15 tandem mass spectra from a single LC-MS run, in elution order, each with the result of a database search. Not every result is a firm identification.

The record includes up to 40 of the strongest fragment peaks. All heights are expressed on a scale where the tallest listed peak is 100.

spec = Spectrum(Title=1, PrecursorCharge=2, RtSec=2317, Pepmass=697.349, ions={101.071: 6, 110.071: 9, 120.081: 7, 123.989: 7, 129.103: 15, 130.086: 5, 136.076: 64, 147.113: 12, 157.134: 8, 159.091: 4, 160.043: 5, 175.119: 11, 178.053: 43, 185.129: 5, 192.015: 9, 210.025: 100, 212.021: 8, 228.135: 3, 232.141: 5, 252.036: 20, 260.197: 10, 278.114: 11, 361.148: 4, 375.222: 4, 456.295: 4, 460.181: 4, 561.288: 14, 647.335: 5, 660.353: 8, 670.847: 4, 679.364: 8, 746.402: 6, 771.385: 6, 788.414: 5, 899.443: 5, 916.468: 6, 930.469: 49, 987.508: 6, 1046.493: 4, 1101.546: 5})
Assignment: GAYNAQQVGEDLK via the M+1 peak - 90%
Mods: none; Calculated monoisotopic mass: 1391.6681 Da
Peak annotations: 101.071 -> a2 | 129.103 -> y1-H2O | 130.086 -> y1-NH3 | 136.076 -> immonium Y | 147.113 -> y1 | 260.197 -> y2 | 375.222 -> y3 | 460.181 -> b5-NH3 | 561.288 -> y5 | 660.353 -> y6 | 771.385 -> y7-NH3 | 788.414 -> y7 | 899.443 -> y8-NH3 | 916.468 -> y8 | 987.508 -> y9 | 1101.546 -> y10

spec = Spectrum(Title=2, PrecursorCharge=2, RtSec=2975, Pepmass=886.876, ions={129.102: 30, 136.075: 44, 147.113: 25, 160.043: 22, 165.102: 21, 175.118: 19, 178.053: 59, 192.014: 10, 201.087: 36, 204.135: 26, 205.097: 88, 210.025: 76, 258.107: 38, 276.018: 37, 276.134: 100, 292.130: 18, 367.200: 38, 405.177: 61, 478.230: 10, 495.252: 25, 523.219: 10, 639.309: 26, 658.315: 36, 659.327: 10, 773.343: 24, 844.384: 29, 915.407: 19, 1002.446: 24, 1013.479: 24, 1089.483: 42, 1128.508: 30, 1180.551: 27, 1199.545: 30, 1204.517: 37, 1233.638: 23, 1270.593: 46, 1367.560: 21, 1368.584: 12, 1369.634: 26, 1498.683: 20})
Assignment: FGAEYDSSAADYQYGK via the M+1 peak - 99%
Mods: none; Calculated monoisotopic mass: 1770.7373 Da
Peak annotations: 129.102 -> y1-H2O | 136.075 -> immonium Y | 147.113 -> y1 | 201.087 -> int(AE) | 204.135 -> y2 | 205.097 -> b2 | 258.107 -> int(GAE) | 276.134 -> b3 | 292.130 -> int(YQ) | 367.200 -> y3 | 405.177 -> b4 | 478.230 -> y4-NH3 | 495.252 -> y4 | 658.315 -> y5 | 773.343 -> y6 | 844.384 -> y7 | 915.407 -> y8 | 1002.446 -> y9 | 1089.483 -> y10 | 1204.517 -> y11 | 1367.560 -> y12

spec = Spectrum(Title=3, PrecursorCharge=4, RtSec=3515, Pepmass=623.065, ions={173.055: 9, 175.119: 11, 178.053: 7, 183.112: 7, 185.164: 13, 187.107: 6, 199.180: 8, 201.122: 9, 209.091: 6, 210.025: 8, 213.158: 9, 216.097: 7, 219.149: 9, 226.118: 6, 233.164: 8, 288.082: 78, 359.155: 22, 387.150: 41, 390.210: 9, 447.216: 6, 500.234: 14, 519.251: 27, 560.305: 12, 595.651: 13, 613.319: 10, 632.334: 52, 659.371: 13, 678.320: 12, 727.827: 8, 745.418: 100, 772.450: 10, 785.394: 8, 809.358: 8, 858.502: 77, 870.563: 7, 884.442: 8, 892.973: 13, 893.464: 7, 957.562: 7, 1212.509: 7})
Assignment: NKPEYTPHVDTGDYVIVINADK via the M+1 peak - 90%
Mods: none; Calculated monoisotopic mass: 2487.2282 Da
Peak annotations: 226.118 -> b2-NH3 | 447.216 -> y4 | 560.305 -> y5 | 659.371 -> y6 | 727.827 -> b13^2+ | 772.450 -> y7 | 809.358 -> b14^2+

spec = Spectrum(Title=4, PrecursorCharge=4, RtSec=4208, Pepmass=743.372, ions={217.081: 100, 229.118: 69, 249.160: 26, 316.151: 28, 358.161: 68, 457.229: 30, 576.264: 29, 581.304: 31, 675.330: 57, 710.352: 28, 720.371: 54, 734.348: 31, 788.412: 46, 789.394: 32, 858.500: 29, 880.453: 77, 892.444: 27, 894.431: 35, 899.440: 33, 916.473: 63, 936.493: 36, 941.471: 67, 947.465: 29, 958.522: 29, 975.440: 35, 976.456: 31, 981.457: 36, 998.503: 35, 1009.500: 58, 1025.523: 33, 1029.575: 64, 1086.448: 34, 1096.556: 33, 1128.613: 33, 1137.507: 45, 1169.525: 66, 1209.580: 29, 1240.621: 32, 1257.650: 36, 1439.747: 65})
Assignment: MTADEKDALLAAYHPDYKEEGFITLK via the M+1 peak - 60%
Peak annotations: 710.352 -> y25^4+ | 720.371 -> y12^2+ | 936.493 -> y8 | 941.471 -> y16^2+ | 975.440 -> b9 | 1137.507 -> b20-H2O^2+ | 1439.747 -> y12

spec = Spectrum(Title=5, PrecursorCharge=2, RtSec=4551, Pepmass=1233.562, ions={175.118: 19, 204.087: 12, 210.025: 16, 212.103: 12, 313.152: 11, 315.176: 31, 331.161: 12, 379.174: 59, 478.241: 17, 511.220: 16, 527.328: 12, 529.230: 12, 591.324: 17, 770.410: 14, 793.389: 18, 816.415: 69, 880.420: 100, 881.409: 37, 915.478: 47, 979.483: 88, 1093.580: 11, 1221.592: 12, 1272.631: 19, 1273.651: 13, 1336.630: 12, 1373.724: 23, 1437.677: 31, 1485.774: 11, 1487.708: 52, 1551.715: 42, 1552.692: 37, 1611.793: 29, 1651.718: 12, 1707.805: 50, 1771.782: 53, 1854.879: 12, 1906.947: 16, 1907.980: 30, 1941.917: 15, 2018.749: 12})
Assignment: ASATESFGYNTDEIVSSDIVGM[Oxidation]R via the M+1 peak - 99%
Mods: oxidation on M22; Calculated monoisotopic mass: 2464.1064 Da
Peak annotations: 175.118 -> y1 | 212.103 -> b3-H2O | 313.152 -> b4-H2O | 315.176 -> y3-CH4SO | 331.161 -> b4 | 379.174 -> y3 | 478.241 -> y4 | 527.328 -> y5-CH4SO | 529.230 -> b6-H2O | 591.324 -> y5 | 793.389 -> y7 | 816.415 -> y8-CH4SO | 880.420 -> y8 | 915.478 -> y9-CH4SO | 979.483 -> y9 | 1221.592 -> y11 | 1272.631 -> y12-CH4SO | 1336.630 -> y12 | 1437.677 -> y13 | 1551.715 -> y14 | 1707.805 -> y16-CH4SO | 1771.782 -> y16 | 1854.879 -> y17-CH4SO | 1941.917 -> y18-CH4SO

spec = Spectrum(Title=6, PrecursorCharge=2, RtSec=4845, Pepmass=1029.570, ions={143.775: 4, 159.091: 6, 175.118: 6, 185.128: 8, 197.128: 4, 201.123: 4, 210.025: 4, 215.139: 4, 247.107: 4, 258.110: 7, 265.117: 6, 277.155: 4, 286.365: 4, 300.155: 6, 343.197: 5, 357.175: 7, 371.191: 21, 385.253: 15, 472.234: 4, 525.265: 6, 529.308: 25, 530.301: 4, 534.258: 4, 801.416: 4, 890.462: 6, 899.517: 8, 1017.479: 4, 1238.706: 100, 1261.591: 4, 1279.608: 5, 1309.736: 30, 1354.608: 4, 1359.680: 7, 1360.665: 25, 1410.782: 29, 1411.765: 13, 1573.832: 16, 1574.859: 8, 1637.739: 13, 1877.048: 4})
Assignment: IAGEIYTAPLEGTVLPGVTR via the M+1 peak - 90%
Mods: none; Calculated monoisotopic mass: 2056.1205 Da
Peak annotations: 175.118 -> y1 | 185.128 -> b2 | 201.123 -> int(TV) | 247.107 -> int(YT-H2O) | 258.110 -> int(AGE) | 265.117 -> int(YT) | 277.155 -> int(IY) | 300.155 -> int(GEI) | 343.197 -> a4 | 371.191 -> b4 | 529.308 -> y5 | 801.416 -> b8-H2O | 899.517 -> y9 | 1238.706 -> y12 | 1309.736 -> y13 | 1410.782 -> y14 | 1573.832 -> y15

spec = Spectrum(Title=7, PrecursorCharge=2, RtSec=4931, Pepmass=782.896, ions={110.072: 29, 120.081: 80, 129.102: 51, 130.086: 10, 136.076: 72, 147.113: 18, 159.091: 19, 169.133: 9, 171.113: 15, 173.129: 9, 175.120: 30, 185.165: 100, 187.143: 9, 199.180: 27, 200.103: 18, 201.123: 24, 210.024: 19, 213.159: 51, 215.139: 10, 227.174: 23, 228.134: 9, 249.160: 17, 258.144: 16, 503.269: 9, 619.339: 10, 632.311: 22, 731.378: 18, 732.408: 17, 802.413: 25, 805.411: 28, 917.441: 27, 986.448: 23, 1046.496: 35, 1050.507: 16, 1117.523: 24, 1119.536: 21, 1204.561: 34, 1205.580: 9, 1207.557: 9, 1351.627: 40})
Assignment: IVFTADDAVAWAER via the M+1 peak - 99%
Mods: none; Calculated monoisotopic mass: 1562.7729 Da
Peak annotations: 120.081 -> immonium F | 159.091 -> immonium W | 171.113 -> int(AV) | 175.120 -> y1 | 185.165 -> a2 | 213.159 -> b2 | 632.311 -> y5 | 731.378 -> y6 | 802.413 -> y7 | 917.441 -> y8 | 1204.561 -> y11 | 1351.627 -> y12

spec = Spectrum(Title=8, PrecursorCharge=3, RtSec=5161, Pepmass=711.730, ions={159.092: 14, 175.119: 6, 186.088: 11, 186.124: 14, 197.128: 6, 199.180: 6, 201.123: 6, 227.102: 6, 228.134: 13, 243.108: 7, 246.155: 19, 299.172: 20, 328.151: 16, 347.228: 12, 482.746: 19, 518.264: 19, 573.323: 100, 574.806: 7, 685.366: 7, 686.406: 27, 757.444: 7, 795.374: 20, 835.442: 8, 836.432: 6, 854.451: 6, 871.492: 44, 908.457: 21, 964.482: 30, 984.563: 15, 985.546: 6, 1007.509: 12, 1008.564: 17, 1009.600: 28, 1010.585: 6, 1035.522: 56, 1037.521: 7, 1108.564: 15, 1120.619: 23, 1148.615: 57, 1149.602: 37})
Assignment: LYRPFSAEALINAIPETVK via the M+1 peak - 99%
Mods: none; Calculated monoisotopic mass: 2131.1677 Da
Peak annotations: 186.088 -> int(NA) | 201.123 -> int(TV) | 227.102 -> int(PE) | 228.134 -> int(IN) | 299.172 -> int(INA) | 328.151 -> int(PET) | 347.228 -> y3 | 482.746 -> b8^2+ | 518.264 -> b9^2+ | 573.323 -> y5 | 574.806 -> b10^2+ | 686.406 -> y6 | 757.444 -> y7 | 835.442 -> b7 | 854.451 -> y8-NH3 | 871.492 -> y8 | 964.482 -> b8 | 984.563 -> y9 | 1035.522 -> b9 | 1148.615 -> b10

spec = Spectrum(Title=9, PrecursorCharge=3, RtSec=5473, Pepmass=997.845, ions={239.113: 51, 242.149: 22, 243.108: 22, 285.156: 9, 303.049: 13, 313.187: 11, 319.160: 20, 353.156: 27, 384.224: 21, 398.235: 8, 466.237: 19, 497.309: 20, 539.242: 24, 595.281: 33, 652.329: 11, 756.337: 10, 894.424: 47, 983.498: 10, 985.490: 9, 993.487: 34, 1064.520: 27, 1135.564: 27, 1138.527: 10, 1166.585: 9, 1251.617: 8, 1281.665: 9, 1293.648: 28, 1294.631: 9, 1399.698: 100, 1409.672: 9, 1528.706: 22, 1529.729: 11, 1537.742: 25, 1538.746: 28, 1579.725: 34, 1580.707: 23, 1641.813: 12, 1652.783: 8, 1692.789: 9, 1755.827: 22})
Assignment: AVAAALAETDAVTIIGGGDSAAAVNQLGYGDK via the M+2 peak - 90%
Mods: none; Calculated monoisotopic mass: 2988.5040 Da
Peak annotations: 242.149 -> b3 | 243.108 -> int(NQ) | 285.156 -> int(AVN) | 313.187 -> b4 | 319.160 -> y3 | 384.224 -> b5 | 497.309 -> b6 | 539.242 -> y5 | 652.329 -> y6 | 894.424 -> y8 | 993.487 -> y9 | 1064.520 -> y10 | 1135.564 -> y11 | 1166.585 -> b13-H2O | 1293.648 -> y13 | 1294.631 -> y27-H2O^2+ | 1579.725 -> y17 | 1692.789 -> y18

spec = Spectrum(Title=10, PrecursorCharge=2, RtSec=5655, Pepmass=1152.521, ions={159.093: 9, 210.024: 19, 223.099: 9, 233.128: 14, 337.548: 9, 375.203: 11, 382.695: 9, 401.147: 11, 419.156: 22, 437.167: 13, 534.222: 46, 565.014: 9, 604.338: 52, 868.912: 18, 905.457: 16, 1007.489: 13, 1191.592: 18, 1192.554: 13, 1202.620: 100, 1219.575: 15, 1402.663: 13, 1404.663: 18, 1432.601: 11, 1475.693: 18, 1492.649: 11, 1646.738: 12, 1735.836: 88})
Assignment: DSFSMPYASDPVTWDGLATSR via the M+1 peak - 90%
Mods: none; Calculated monoisotopic mass: 2302.0212 Da
Peak annotations: 159.093 -> immonium W | 419.156 -> b4-H2O | 437.167 -> b4 | 534.222 -> int(PYASD) | 604.338 -> y6 | 905.457 -> y8 | 1202.620 -> y11 | 1404.663 -> y13 | 1475.693 -> y14 | 1735.836 -> y16

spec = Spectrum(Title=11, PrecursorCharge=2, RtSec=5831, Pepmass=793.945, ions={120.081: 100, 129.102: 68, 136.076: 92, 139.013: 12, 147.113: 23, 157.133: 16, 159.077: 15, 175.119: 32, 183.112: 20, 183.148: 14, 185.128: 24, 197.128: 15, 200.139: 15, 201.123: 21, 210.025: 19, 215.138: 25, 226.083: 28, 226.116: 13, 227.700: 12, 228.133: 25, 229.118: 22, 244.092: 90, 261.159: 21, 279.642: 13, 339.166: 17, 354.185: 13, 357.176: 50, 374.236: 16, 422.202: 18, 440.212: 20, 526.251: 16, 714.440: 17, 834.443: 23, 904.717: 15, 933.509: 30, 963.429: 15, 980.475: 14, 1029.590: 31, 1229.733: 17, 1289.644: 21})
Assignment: ENLTVSEVLNILNK via the M+1 peak - 99%
Mods: none; Calculated monoisotopic mass: 1584.8723 Da
Peak annotations: 129.102 -> y1-H2O | 147.113 -> y1 | 226.083 -> b2-H2O | 244.092 -> b2 | 261.159 -> y2 | 339.166 -> b3-H2O | 357.176 -> b3 | 374.236 -> y3 | 440.212 -> b4-H2O | 714.440 -> y6 | 1029.590 -> y9 | 1229.733 -> y11

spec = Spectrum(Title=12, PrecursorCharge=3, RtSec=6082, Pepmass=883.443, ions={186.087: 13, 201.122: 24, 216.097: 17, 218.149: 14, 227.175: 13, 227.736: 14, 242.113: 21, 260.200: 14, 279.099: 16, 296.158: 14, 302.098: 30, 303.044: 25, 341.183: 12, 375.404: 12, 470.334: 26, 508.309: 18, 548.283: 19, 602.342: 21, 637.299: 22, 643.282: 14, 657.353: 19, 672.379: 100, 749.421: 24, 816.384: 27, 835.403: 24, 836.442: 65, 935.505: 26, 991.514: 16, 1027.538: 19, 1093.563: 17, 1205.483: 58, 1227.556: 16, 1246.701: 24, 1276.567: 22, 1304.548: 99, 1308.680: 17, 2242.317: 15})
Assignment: DSMSGTFNHIDVPPTLVSFAVDVAK via the M+1 peak - 90%
Mods: none; Calculated monoisotopic mass: 2646.3000 Da
Peak annotations: 201.122 -> y2-NH3 | 218.149 -> y2 | 296.158 -> int(PPT) | 508.309 -> int(PPTLV) | 602.342 -> y6 | 672.379 -> y13^2+ | 749.421 -> y7 | 836.442 -> y8 | 935.505 -> y9 | 1205.483 -> b11 | 1246.701 -> y12 | 1304.548 -> b12

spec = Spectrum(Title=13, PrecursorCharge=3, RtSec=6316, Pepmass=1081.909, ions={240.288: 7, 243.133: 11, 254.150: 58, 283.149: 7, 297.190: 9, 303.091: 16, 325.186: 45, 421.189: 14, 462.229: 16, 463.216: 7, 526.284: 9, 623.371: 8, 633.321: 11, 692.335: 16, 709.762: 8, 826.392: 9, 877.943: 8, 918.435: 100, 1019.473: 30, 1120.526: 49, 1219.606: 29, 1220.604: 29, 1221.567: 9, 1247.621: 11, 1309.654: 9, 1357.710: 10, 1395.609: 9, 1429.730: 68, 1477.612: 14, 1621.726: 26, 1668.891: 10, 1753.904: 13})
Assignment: FTIGIVDDVTNLSLPVGAPLVTTPEGTINC[Carbamidomethyl]K via the M+2 peak - 85%
Mods: carbamidomethylation on C30; Calculated monoisotopic mass: 3240.6952 Da
Peak annotations: 254.150 -> int(PVG) | 325.186 -> int(PVGA) | 421.189 -> y3 | 692.335 -> y6 | 918.435 -> y8 | 1019.473 -> y9 | 1120.526 -> y10 | 1219.606 -> y11 | 1220.604 -> y11 M+1 | 1357.710 -> b13-H2O | 1429.730 -> y13 | 1753.904 -> y17

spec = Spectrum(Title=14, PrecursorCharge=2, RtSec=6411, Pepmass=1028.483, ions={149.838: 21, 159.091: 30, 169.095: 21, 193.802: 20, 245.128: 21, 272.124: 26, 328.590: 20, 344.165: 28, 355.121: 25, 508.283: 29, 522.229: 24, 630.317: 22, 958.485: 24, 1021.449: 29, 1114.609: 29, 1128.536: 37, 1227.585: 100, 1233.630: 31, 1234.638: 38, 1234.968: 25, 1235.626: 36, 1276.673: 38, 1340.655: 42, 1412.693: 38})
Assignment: EGDAAAEAIVQEFSEYLGR via the M+1 peak - 60%
Peak annotations: 272.124 -> int(AAE) | 355.121 -> b4-H2O | 508.283 -> y4 | 1128.536 -> y9 | 1227.585 -> y10

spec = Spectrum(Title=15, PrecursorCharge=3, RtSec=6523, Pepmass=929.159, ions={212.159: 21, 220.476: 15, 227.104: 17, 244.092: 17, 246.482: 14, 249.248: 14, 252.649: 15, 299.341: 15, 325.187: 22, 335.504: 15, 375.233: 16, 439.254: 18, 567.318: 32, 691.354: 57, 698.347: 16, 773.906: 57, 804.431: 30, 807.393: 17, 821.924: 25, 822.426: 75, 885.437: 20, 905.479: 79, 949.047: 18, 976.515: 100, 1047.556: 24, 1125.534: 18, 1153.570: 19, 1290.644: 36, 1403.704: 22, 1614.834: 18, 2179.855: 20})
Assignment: AGITMPVDVGVMPILDQAATINMALSR via the M+1 peak - 90%
Mods: none; Calculated monoisotopic mass: 2783.4384 Da
Peak annotations: 244.092 -> int(DQ) | 325.187 -> b4-H2O | 375.233 -> y3 | 439.254 -> int(PILD) | 691.354 -> y6 | 804.431 -> y7 | 905.479 -> y8 | 976.515 -> y9 | 1047.556 -> y10 | 1153.570 -> b12-H2O | 1290.644 -> y12 | 1403.704 -> y13

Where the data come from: enzyme=trypsin. MS instrument: Q Exactive HF.